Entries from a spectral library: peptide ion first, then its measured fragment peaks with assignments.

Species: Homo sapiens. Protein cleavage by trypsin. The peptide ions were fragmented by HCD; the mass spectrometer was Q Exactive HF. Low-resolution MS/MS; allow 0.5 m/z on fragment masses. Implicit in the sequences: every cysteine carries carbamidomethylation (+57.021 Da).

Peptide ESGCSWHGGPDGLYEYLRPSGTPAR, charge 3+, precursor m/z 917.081
133.11 [6], 136.12 [21] = imm. Y, 159.08 [9] = imm. W, 175.12 [39] = y1, 195.15 [17], 234.12 [7]
252.12 [6], 270.12 [10], 273.13 [11], 274.17 [7], 283.23 [6], 293.13 [7]
296.15 [6], 324.22 [9], 325.21 [8], 326.19 [15] = y3-NH3, 327.15 [6], 343.21 [19] = y3
394.19 [10], 412.17 [17], 416.22 [10] = b4-H2O, 464.21 [7], 503.26 [7] = b5-H2O, 559.53 [27] = y10(2+)
623.91 [7] = y11(2+), 667.27 [7] = y7-H2O, 681.87 [26] = y19(3+), 685.33 [40] = y7, 686.37 [16] = y7 iso1, 738.33 [8]
768.62 [10], 781.59 [10] = y14-H2O(2+), 790.34 [66] = y14(2+), 790.98 [79], 816.30 [12] = a7, 817.35 [9]
824.49 [11] = y8-NH3, 826.32 [8] = b7-H2O or y22(3+), 839.52 [9], 844.36 [7] = b7, 845.28 [7], 853.55 [8]
874.49 [9], 896.38 [17] = y16(2+), 897.01 [15], 908.56 [6], 911.45 [16] = p-H2O(3+), 925.15 [54] = y17(2+)
926.13 [10], 931.68 [16], 937.53 [9] = y9-NH3, 944.73 [14], 953.41 [73] = y18(2+), 954.08 [100]
1013.61 [10], 1022.23 [61] = y19(2+), 1023.10 [13], 1100.49 [11] = y10-NH3, 1115.16 [9] = y20(2+), 1158.91 [8] = y21(2+)
1229.60 [9] = y11-NH3 or y22-H2O(2+), 1230.61 [6], 1392.67 [11] = y12-NH3, 1393.71 [7] = y12-NH3 iso1
ID confidence: 99%

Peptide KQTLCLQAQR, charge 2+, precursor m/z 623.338
129.14 [60], 130.23 [7], 136.01 [6], 156.15 [9], 164.97 [11], 175.06 [19] = y1
205.19 [9], 222.14 [10], 234.20 [13], 239.19 [20] = b2-H2O, 240.11 [16], 249.15 [7]
251.16 [7], 257.18 [18] = b2, 277.14 [12], 296.22 [6], 325.20 [9], 327.16 [7]
341.19 [7] = b3-NH3, 363.63 [6], 364.30 [6], 374.15 [10] = y3, 397.23 [10], 411.26 [8]
449.43 [11], 453.10 [6], 477.28 [11], 485.45 [6], 493.16 [7], 495.28 [18] = y8(2+)
502.24 [14] = y4, 503.24 [9], 510.36 [12], 524.27 [6], 534.99 [15], 541.29 [10]
550.14 [9], 551.42 [8], 552.26 [7], 559.33 [41] = y9(2+), 560.32 [7], 579.34 [9]
583.95 [7], 588.33 [7], 595.39 [63], 596.88 [8], 605.16 [13], 606.22 [19]
614.46 [12] = p-H2O(2+), 615.33 [23] = y5, 709.32 [7], 760.70 [6], 775.42 [34] = y6, 776.48 [10] = y6 iso1
888.48 [34] = y7, 889.47 [9] = y7 iso1, 917.60 [7], 971.49 [8] = y8-H2O, 989.53 [100] = y8, 990.52 [28] = y8 iso1
1099.52 [8], 1100.53 [16] = y9-NH3, 1117.66 [50] = y9, 1118.66 [18] = y9 iso1
ID confidence: 99%